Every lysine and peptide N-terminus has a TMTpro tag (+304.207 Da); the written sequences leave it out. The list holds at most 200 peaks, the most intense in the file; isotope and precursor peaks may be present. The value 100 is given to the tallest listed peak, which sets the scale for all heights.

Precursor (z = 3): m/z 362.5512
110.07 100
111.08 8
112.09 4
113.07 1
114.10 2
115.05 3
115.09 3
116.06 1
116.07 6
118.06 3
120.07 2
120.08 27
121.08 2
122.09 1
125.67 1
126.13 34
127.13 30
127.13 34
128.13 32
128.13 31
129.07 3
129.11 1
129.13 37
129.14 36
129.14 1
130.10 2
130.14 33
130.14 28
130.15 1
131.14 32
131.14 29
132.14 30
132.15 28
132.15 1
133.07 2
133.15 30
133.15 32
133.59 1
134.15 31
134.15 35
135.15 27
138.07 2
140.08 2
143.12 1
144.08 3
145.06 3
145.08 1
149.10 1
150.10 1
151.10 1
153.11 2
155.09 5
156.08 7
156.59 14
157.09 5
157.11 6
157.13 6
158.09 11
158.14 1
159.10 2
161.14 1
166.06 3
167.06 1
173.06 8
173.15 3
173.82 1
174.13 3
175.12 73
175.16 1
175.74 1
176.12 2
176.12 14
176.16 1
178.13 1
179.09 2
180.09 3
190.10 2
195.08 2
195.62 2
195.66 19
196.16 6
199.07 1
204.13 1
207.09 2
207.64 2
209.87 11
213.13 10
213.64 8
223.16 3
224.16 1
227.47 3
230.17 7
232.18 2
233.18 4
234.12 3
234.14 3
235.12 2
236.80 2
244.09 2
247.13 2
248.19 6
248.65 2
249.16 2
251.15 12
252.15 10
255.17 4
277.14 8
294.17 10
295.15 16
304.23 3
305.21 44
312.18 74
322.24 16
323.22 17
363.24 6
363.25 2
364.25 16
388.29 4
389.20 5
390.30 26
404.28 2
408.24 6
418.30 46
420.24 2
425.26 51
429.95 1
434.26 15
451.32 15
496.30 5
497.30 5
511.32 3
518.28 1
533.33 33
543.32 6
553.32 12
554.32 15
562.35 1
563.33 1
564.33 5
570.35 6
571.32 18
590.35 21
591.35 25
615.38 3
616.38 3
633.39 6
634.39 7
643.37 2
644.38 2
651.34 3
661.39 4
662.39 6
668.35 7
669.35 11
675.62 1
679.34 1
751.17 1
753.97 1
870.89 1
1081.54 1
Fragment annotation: 175.12 y1 | 312.18 y2 | 156.59 y2++ | 425.26 y3 | 213.13 y3++ | 496.30 y4 | 248.65 y4++ | 553.32 y5 | 668.35 y6 | 418.30 b1 | 533.33 b2 | 590.35 b3 | 661.39 b4 | 157.11 y1-H2O | 158.09 y1-NH3 | 294.17 y2-H2O | 295.15 y2-NH3 | 408.24 y3-NH3 | 643.37 b4-H2O | 390.30 a1 | 562.35 a3 | 633.39 a4 | 543.32 prec++ | 129.07 internal GA | 145.06 internal DG-CO | 173.06 internal DG | 223.16 internal LH-CO | 244.09 internal DGA | 251.15 internal LH | 110.07 Imm-H | 112.09 Imm-R-NH3 | 129.11 Imm-R | 305.21 intact tag | 126.13 tag reporter | 127.13 tag reporter | 127.13 tag reporter | 128.13 tag reporter | 128.13 tag reporter | 129.13 tag reporter | 129.14 tag reporter | 129.14 tag reporter | 130.14 tag reporter | 130.14 tag reporter | 130.15 tag reporter | 131.14 tag reporter | 131.14 tag reporter | 132.14 tag reporter | 132.15 tag reporter | 132.15 tag reporter | 133.15 tag reporter | 133.15 tag reporter | 134.15 tag reporter | 134.15 tag reporter | 135.15 tag reporter | 111.08 Imm-H isotope | 157.09 y2++ isotope | 159.10 y1-NH3 isotope
Assignment: IDGALHR
Est. probability: 0.95
PTMs: only the fixed ones; Theoretical neutral mass: 1084.6314 Da; Share of listed intensity explained: 72%; Backbone bonds with an ion: 6 of 6; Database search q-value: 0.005; Protein: tRNA methyltransferase 10 homolog C (TRMT10C, Q7L0Y3); Protein's organism: Homo sapiens; Neutral mass: 1084.632 Da

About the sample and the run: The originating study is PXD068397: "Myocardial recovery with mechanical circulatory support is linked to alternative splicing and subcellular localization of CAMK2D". Taxon: Homo sapiens. Proteolysis was carried out with trypsin. Data acquired on Q Exactive HF-X. Fragment peaks have been charge-reduced to 1+ wherever their charge could be determined.